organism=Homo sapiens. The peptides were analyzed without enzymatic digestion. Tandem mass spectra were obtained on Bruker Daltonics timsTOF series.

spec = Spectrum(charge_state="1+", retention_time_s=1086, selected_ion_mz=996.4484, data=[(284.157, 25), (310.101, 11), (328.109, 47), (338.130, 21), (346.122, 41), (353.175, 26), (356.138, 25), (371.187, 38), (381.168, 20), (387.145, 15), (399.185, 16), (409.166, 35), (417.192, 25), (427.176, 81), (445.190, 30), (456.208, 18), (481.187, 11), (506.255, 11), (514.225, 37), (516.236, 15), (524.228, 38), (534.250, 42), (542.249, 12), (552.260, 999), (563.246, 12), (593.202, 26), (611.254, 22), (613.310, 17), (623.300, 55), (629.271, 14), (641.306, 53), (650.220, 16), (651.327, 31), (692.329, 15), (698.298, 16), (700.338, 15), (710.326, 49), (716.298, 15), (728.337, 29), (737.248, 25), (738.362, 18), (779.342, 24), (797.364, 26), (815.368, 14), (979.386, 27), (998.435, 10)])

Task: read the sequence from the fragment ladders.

From precursor m/z 996.4484 and charge 1+, the neutral mass comes to 995.441 Da.

y series, C-terminal residue first, counted from water plus a proton (19.018):
y? 356.138: +337.120 = residues left unassigned
y? 552.260: +196.122 = a gap that could be P + V
y? 651.327: +99.067 = V
y? 738.362: +87.035 = S
Subtracting the last y ion from MH+: 258.09 = tentatively E + E

Starting from a proton (1.007), the b series reads from the N-terminus:
b? 346.122: +345.115 = residues left unassigned
b? 445.190: +99.068 = V
b? 542.249: +97.059 = P
b? 641.306: +99.057 = V
b? 728.337: +87.031 = S
b? 815.368: +87.031 = S
From the end of the b ladder to the whole peptide (MH+, less water): 163.07 = Y

The steps fix [258.09]SVPVSSY, where a mass stands for residues that they leave open.

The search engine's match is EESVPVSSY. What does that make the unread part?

The gap of 258.09 is EE, calculated 258.085.
Its calculated mass is 995.445 Da, and the precursor gives 995.441.

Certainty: almost certain, 99%
Peak annotations:
- y5, 552.26
- b4-H2O, 427.18
- b6-H2O, 623.30
- b6, 641.31
- b7-H2O, 710.33
- y5-H2O, 534.25
- b3, 346.12
- b5-H2O, 524.23
- int(PVSS), 371.19
- y6, 651.33
- b4, 445.19
- b7, 728.34
- b8-H2O, 797.36
- y3, 356.14
- int(SVP), 284.16
- a4, 417.19
- y3-H2O, 338.13
- y7, 738.36
- a6, 613.31
- a7, 700.34
- b8, 815.37
- b5, 542.25